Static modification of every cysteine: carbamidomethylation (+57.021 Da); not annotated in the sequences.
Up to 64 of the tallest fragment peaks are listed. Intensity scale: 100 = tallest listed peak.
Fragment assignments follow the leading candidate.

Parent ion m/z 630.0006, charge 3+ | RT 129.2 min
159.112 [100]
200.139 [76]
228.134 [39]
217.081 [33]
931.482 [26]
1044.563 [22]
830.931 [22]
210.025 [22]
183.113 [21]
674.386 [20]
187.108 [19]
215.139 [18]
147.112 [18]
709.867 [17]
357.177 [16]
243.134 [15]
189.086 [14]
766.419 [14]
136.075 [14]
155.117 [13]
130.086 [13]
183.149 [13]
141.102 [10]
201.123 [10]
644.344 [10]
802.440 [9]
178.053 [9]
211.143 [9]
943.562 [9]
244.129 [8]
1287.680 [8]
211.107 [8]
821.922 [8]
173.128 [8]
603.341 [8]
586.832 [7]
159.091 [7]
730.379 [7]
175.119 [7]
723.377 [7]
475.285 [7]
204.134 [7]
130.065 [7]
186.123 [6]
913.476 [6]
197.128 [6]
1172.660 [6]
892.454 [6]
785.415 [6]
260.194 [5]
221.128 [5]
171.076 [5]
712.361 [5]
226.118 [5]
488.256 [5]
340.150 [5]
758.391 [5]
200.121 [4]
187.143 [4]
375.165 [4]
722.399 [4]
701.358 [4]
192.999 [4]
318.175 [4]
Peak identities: 147.112 [y1 +K], 260.194 [y2 +I], 475.285 [y4 +NT], 603.341 [y5 +Q], 674.386 [y6 +A], 802.440 [y7 +Q], 931.482 [y8 +E], 1044.563 [y9 +L], 1172.660 [y10 +K], 586.832 [y10(2+)], 1287.680 [y11 +D], 644.344 [y11(2+)], 709.867 [y12(2+) +M], 766.419 [y13(2+) +I], 830.931 [y14(2+) +E], 228.134 [b2 +NL], 357.177 [b3 +E], 130.086 [y1-17], 785.415 [y7-17], 913.476 [y8-18], 701.358 [y12-17(2+)], 821.922 [y14-18(2+)], 211.107 [b2-17], 340.150 [b3-17], 200.139 [a2], 187.143 [internal-TI-28], 197.128 [internal-TI-18], 215.139 [internal-TI], 243.134 [internal-LE], 244.129 [internal-DK], 375.165 [internal-MDK], 488.256 [internal-IMDK]
Candidate sequences: {"NLEIMDKLEQAQNTIK": 0.99}
Mods: none
Molecular formula: C80H138N22O28S
Calculated mass: 1886.9772 Da
Precursor error: +1.5 ppm
Explained intensity: 53%
Observed mass: 1886.980 Da
Residues whose order the peaks leave open: N1-L2, N13-T14

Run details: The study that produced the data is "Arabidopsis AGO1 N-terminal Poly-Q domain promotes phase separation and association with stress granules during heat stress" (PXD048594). The specimen is from Arabidopsis thaliana. Recorded for this sample: material: seedlings, GFP immunoprecipitate. Proteins were cut into peptides with trypsin. Data were collected on Q Exactive Plus.